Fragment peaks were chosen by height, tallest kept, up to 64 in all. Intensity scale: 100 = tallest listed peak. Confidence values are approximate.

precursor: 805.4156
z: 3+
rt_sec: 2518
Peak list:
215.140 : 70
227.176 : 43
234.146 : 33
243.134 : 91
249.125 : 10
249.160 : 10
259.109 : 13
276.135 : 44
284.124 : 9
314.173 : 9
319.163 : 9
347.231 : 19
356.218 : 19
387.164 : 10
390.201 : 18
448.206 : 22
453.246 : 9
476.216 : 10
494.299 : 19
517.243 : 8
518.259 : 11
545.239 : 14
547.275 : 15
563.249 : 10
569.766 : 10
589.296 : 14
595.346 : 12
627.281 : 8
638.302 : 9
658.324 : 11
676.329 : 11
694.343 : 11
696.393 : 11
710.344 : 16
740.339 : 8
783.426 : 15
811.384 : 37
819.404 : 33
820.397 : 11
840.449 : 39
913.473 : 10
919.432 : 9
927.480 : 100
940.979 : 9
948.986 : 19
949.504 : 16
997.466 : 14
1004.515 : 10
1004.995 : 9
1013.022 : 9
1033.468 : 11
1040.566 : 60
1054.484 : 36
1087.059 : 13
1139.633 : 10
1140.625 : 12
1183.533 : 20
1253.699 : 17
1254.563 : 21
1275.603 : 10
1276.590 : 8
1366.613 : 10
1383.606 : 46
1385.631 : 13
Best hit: LEFQATNDNKNVLSGSTTFISK, probability 0.99
Modifications: none
Molecular formula: C105H168N28O37
Mass error: +5.2 ppm
Bonds covered: 15 of 21
Order not shown by the fragments: L1-E2, T6-N9, K10-N11, S21-K22
Peak assignments: y2 = 234.146 | y3 = 347.231 | y4 = 494.299 | y5 = 595.346 | y6 = 696.393 | y7 = 783.426 | y8 = 840.449 | y9 = 927.480 | y10 = 1040.566 | y11 = 1139.633 | y17 2+ = 913.473 | y18 2+ = 948.986 | y19 2+ = 1013.022 | b2 = 243.134 | b3 = 390.201 | b4 = 518.259 | b5 = 589.296 | b9 = 1033.468 | b11 = 1275.603 | b11 2+ = 638.302 | y19-NH3 2+ = 1004.515 | a2 = 215.140 | internal-TF = 249.125 | internal-FQ = 276.135 | internal-EFQA = 476.216
Probably co-isolated: IIEAEGWTYVEGDK (2+), giving b2 = 227.176 | y3 = 319.163 | b3 = 356.218 | y4 = 448.206 | y5 = 547.275 | y7 = 811.384 | y8 = 997.466 | y9 = 1054.484 | y10 = 1183.533 | y11 = 1254.563 | y12 = 1383.606

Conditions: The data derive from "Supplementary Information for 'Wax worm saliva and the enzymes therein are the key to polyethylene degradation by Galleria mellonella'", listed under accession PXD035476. The sample derives from Galleria mellonella. The protein sample was treated with trypsin for digestion. Note that the instrument was Q Exactive HF.